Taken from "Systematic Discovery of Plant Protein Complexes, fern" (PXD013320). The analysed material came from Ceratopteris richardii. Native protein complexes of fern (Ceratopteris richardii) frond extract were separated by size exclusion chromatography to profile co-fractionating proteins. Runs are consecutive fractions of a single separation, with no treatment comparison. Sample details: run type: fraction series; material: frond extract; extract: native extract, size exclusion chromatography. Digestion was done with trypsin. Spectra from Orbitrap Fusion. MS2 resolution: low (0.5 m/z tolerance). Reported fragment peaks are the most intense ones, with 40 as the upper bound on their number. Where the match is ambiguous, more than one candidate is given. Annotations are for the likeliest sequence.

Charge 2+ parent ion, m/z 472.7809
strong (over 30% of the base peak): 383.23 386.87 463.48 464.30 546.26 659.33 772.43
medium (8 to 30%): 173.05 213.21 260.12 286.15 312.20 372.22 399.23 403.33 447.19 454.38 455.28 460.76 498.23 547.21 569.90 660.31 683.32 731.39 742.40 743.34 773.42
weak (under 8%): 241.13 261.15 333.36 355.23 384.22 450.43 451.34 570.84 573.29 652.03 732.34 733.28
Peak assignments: 447.19 [y4] | 546.26 [y5] | 659.33 [y6] | 772.43 [y7] | 386.87 [y7++] | 173.05 [b2] | 286.15 [b3] | 399.23 [b4] | 498.23 [b5] | 683.32 [b7] | 742.40 [a8] | 463.48 [parent-H2O++] | 547.21 [y5 13C] | 660.31 [y6 13C] | 773.42 [y7 13C]
Best candidate: TAIIVNASR (confidence 0.99)
Modifications: none
Formula: C40H73N13O13
Theoretical neutral mass: 943.5451 Da
Precursor error: +2.3 ppm
Explained intensity: 56%
Bonds covered: 5 of 8
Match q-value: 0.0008
Protein: glycerate dehydrogenase (KP509_01G038500, A0A8T2VJ06)
Taxon: Ceratopteris richardii
Neutral mass: 943.547 Da
Order not shown by the fragments: T1-A2, N6-A7, S8-R9